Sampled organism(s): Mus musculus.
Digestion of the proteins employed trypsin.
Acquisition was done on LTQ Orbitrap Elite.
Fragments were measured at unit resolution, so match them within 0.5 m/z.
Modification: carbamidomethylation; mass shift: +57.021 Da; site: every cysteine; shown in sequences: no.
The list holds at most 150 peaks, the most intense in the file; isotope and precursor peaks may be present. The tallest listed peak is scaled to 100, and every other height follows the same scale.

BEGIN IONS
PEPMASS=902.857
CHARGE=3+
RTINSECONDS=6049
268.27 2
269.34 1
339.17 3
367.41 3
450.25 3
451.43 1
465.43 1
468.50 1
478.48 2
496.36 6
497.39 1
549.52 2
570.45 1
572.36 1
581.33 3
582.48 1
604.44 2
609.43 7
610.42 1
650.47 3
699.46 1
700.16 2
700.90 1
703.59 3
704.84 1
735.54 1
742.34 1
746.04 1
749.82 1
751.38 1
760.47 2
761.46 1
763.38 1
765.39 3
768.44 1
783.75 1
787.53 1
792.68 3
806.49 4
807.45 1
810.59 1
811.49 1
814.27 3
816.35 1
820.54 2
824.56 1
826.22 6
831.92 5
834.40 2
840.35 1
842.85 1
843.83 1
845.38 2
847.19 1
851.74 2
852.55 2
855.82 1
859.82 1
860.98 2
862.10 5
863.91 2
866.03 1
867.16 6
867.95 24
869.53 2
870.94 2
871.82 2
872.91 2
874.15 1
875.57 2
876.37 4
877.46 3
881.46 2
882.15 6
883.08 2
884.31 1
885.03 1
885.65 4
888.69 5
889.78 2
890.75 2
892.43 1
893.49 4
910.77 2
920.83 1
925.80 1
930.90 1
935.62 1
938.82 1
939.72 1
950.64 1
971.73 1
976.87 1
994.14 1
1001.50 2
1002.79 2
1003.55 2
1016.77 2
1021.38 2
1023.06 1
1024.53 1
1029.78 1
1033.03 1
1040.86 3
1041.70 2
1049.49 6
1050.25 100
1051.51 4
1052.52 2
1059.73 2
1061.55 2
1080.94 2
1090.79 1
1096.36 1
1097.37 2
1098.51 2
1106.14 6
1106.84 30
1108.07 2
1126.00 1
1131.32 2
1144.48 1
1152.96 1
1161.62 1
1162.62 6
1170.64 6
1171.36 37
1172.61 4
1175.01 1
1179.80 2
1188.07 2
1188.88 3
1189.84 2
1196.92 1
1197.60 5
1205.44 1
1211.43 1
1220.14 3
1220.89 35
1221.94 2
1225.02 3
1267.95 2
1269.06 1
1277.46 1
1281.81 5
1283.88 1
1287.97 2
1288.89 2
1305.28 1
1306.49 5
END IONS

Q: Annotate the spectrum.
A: 703.59 (y7); 1188.88 (y11); 367.41 (b4); 496.36 (b5 +E); 609.43 (b6 +L); 1002.79 (b18(2+)); 497.39 (b5 13C); 610.42 (b6 13C); 1189.84 (y11 13C)

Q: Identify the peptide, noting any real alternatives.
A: PGIVELPTLEELKVEEVKVSSAVLK
Conf.: secure, 99%
Competing matches: none close

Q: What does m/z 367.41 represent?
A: It is b4 at m/z 367.41: the first 4 residues (PGIV), charge 1+.

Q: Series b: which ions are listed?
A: b4, b5, b6 and b18.

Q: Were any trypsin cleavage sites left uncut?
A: Yes: after K13 and K18 (2 in all).